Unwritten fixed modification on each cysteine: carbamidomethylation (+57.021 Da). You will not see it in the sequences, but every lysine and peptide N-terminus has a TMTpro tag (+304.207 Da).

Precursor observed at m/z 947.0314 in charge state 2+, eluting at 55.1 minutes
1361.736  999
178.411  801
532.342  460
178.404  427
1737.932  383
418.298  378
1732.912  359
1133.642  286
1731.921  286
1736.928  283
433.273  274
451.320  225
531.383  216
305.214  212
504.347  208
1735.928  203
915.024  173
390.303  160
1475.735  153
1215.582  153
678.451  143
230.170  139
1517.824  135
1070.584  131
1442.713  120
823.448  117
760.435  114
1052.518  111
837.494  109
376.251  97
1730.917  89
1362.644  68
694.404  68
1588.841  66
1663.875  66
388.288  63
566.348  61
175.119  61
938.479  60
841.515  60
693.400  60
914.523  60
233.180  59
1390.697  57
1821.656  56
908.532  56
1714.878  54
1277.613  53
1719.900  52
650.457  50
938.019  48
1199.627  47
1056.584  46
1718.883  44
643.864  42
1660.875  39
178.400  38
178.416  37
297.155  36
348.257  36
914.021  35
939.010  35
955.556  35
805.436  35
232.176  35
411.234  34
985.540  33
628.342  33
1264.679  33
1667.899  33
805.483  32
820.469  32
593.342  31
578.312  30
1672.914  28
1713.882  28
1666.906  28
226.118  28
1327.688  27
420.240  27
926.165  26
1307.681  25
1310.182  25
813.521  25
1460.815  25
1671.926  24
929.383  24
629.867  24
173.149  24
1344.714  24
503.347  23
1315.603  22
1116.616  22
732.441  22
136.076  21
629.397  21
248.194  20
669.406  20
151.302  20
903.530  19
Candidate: AGVPMPQAPAGLAGPVR (prob. 90%)
Mods: only the fixed ones | Elemental formula: C78[13C]7H142N22[15N]2O22S | Matched intensity: 32% | Bonds covered: 9 of 16 | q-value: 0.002 | Protein match: Small nuclear ribonucleoprotein-associated proteins B and B' (SNRPB, P14678) | Neutral mass: 1892.048 Da | Order taken from the database: P6-Q7, P9-A10, G11-V16
Assignments:
m/z 175.119: y1
m/z 226.118: int PAG
m/z 297.155: int PQA
m/z 305.214: whole tag
m/z 348.257: a1
m/z 376.251: b1
m/z 411.234: y4-NH3
m/z 433.273: b2
m/z 504.347: a3
m/z 532.342: b3
m/z 629.397: b4
m/z 669.406: y7
m/z 732.441: a5
m/z 760.435: b5
m/z 820.469: y9-NH3
m/z 837.494: y9
m/z 908.532: y10
m/z 985.540: b7
m/z 1056.584: b8
m/z 1116.616: y12-NH3
m/z 1133.642: y12
m/z 1264.679: y13
m/z 1344.714: y14-NH3
m/z 1361.736: y14
m/z 1460.815: y15
m/z 1517.824: y16

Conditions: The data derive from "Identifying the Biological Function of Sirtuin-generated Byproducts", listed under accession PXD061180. Taxon: Homo sapiens. Experimental condition: strain: HCT116; material: cell lysate; extract: soluble fraction after 48-58 °C heat gradient; multiplexed treatments: water control, O-acetyl-ADP-ribose, ADP-ribose, nicotinamide, NAD, AMP (1 mM each). Protease for the digest: trypsin. Instrument and fragmentation method: Orbitrap Fusion Lumos, HCD.